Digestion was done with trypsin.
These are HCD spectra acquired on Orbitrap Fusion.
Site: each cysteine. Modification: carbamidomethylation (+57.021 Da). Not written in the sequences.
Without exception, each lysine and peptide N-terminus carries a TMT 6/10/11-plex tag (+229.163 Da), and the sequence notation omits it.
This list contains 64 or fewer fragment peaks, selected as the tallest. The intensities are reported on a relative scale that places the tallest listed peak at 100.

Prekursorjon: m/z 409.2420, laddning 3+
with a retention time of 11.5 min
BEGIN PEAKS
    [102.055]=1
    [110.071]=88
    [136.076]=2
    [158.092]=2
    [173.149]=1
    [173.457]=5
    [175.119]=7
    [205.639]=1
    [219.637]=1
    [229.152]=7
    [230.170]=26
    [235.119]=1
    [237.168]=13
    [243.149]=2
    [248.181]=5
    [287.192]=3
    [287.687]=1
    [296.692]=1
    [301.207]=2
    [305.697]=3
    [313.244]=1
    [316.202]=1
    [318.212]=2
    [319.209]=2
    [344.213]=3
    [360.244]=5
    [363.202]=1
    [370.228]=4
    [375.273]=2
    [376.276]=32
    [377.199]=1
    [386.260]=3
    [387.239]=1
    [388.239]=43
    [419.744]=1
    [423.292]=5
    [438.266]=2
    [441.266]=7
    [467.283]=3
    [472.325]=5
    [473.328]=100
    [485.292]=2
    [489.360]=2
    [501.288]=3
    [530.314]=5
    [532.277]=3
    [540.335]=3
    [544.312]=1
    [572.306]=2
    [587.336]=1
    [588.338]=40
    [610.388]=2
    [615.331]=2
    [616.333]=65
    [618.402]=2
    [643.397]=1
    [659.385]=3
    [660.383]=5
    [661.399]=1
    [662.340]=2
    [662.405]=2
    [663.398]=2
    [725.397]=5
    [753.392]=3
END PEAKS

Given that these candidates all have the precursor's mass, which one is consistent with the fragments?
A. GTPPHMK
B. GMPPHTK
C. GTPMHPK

C
The matched b and y ions number 5 for A, 2 for B and 12 for C.

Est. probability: 99%
Ion assignments: 376.276: y1, 473.328: y2, 237.168: y2(2+), 610.388: y3, 305.697: y3(2+), 419.744: y5(2+), 287.192: b1, 388.239: b2, 485.292: b3, 616.333: b4, 753.392: b5, 377.199: b5(2+), 370.228: b2-H2O, 467.283: b3-H2O, 360.244: a2, 588.338: a4, 725.397: a5, 235.119: internal HP, 110.071: immonium H, 230.170: cleaved tag